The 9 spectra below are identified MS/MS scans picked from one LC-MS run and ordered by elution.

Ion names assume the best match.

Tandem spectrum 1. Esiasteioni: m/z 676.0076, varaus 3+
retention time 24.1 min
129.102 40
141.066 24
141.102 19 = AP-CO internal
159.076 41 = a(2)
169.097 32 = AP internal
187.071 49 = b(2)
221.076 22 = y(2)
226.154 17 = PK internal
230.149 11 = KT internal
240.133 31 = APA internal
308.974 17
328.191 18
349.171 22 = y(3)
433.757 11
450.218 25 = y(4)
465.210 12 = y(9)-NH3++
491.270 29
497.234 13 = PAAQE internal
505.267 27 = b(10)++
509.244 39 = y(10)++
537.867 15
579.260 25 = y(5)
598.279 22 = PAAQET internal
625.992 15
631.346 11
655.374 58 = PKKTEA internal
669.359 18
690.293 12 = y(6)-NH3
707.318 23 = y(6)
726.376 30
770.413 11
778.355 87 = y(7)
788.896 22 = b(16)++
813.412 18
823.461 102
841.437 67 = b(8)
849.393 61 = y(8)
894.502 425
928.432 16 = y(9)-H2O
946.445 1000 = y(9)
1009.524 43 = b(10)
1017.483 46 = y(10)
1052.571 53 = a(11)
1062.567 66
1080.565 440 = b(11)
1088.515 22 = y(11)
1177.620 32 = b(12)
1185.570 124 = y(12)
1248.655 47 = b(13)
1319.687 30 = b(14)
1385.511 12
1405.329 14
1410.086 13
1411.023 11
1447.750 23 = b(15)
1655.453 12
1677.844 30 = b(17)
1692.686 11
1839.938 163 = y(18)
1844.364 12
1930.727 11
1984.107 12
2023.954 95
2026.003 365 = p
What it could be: {"GEPKKTEAPAAPAAQETKSD": 0.99}

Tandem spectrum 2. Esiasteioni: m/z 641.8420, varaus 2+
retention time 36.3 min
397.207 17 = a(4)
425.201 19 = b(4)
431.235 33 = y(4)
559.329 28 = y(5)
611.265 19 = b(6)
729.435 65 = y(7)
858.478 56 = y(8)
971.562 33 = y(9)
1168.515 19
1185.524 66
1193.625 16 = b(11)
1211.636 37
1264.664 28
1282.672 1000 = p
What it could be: {"(pyro)-QAEIEGLKGQRA": 0.99}

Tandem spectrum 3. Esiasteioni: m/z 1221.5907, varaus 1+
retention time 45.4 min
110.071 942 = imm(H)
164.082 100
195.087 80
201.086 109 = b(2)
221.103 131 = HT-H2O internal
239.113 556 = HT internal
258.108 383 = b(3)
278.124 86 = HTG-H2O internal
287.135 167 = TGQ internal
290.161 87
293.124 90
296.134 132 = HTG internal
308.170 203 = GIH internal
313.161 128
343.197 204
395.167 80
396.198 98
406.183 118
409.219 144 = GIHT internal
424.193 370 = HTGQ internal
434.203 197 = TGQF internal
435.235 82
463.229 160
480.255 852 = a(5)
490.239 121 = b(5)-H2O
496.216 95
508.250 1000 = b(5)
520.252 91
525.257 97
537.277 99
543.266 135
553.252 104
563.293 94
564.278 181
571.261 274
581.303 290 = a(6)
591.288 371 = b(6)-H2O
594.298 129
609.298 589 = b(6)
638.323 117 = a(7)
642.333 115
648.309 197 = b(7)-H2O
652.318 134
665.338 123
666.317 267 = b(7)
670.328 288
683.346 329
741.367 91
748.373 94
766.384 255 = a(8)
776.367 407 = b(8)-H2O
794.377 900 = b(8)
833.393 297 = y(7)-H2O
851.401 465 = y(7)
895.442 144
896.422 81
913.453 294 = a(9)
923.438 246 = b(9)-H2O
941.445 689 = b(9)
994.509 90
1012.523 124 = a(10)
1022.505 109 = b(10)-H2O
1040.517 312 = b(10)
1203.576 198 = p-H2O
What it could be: {"AEGIHTGQFVY": 0.99}

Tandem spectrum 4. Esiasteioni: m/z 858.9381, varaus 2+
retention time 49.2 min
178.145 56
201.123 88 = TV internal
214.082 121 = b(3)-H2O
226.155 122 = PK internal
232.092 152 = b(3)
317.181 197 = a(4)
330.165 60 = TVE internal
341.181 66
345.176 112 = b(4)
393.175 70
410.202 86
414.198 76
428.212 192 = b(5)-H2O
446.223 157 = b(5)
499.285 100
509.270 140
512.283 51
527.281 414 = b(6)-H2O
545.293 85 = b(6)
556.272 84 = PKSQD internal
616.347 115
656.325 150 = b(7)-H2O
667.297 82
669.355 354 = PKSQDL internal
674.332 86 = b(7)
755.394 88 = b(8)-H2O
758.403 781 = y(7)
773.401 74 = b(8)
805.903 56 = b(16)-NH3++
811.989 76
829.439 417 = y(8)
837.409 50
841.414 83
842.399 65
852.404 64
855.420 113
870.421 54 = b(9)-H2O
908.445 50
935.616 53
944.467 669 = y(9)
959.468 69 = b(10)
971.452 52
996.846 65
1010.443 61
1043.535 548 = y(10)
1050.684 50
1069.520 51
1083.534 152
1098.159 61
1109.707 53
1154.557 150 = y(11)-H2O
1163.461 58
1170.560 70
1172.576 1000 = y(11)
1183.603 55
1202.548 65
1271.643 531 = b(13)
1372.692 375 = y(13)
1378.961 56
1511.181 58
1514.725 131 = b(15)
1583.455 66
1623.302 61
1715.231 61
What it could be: {"SSGLTVEVDAPKSQDLA": 0.99}

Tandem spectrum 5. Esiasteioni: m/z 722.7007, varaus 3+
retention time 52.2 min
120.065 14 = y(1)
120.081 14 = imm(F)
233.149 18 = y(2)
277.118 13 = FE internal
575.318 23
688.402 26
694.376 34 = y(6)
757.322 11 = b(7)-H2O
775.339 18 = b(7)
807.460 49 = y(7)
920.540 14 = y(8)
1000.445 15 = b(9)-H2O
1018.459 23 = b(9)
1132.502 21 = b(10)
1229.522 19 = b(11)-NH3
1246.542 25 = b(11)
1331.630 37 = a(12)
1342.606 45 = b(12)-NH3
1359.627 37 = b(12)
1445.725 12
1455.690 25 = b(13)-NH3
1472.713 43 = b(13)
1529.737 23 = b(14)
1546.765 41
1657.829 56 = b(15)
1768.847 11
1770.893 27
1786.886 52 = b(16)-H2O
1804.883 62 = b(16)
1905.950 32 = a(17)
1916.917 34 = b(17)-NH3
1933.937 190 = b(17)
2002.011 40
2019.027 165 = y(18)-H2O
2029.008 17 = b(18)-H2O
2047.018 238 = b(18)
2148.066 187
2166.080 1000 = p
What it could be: {"EGERAMTKDNNLLGKFELT": 0.99}

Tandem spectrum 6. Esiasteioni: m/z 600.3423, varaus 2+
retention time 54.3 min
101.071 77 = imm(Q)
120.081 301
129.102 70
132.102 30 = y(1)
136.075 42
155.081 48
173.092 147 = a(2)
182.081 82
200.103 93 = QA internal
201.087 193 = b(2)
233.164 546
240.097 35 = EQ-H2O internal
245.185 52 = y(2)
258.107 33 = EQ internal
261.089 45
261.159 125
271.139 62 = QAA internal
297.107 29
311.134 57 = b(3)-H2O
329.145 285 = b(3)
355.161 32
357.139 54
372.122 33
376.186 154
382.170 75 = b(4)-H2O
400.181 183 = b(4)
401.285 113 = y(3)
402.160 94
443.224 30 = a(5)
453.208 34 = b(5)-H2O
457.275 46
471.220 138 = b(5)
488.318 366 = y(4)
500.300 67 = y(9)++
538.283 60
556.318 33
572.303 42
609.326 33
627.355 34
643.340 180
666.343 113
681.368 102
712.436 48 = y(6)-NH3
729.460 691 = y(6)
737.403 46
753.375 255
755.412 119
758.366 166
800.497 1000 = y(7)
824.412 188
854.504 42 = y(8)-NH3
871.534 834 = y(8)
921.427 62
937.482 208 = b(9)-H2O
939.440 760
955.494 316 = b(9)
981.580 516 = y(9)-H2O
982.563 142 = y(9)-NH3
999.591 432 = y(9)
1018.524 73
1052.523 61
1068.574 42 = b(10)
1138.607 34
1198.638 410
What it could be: {"AEQAAQLSRLL": 0.99}

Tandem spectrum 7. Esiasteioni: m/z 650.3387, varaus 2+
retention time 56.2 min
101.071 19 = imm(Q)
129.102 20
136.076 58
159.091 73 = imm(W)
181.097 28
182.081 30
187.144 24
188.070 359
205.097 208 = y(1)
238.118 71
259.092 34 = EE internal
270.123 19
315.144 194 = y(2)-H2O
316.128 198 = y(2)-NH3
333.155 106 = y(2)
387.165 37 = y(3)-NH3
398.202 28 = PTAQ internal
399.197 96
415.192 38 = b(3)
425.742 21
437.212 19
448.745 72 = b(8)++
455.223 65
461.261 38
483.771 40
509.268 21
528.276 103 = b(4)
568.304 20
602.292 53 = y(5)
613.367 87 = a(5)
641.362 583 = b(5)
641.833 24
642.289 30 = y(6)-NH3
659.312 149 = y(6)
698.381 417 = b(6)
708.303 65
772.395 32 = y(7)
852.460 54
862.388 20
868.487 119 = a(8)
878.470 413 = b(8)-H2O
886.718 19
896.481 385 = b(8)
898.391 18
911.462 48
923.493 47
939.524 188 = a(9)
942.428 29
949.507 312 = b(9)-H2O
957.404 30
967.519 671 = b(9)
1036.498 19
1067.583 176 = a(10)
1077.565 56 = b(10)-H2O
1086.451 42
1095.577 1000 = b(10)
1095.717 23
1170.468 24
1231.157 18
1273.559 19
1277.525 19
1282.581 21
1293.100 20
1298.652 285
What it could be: {"REELLGPTAQW": 0.99}

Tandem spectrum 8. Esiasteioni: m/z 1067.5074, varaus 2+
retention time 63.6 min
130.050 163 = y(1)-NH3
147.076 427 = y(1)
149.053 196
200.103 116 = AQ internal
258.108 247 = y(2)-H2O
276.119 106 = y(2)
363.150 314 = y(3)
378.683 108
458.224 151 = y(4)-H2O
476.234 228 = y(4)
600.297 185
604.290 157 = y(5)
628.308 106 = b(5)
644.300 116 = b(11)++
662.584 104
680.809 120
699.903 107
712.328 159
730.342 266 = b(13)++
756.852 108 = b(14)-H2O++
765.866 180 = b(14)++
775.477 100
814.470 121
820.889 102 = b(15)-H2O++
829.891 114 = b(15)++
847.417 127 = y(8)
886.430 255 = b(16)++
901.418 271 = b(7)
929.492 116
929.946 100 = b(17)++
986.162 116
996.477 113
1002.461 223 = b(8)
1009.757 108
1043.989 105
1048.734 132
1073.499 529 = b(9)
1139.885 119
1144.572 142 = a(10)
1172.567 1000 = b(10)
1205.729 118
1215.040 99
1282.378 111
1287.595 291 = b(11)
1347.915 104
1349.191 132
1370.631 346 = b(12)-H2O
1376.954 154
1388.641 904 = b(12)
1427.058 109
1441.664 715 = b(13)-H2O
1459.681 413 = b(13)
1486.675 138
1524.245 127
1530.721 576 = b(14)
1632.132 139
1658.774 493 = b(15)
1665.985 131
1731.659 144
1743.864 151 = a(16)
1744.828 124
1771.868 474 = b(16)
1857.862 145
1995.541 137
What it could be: {"NEDLRSWTAVDTAAQISEQ": 0.99}

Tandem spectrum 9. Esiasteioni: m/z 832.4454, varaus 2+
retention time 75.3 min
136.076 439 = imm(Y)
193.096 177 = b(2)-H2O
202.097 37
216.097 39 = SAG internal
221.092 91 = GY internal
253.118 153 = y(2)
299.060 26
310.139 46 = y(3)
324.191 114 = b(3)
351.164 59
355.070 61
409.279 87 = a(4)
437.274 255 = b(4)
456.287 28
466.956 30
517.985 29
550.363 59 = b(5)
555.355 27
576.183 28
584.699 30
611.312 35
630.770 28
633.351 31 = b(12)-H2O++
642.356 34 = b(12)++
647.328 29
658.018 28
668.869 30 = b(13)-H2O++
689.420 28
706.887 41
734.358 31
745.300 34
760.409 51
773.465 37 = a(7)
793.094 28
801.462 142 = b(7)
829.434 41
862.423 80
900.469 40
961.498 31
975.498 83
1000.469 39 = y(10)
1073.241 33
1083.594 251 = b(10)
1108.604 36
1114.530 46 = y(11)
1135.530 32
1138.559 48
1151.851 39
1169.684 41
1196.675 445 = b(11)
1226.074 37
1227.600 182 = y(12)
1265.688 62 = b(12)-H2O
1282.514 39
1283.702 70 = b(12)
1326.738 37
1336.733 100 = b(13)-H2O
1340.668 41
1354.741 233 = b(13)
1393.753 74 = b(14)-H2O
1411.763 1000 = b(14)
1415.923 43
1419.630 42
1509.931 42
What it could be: {"(pyro)-QVIILNHPGQISAGYA": 0.99}

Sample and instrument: The sample originates from Homo sapiens. Recorded for this sample: strain: C8166; material: T cell line cells; treatment: HIV-1 IIIB infection; extract: HLA class I-bound peptides (W6/32 immunoprecipitation). These are peptides measured without any protease digest. These spectra were measured on Orbitrap Fusion Lumos.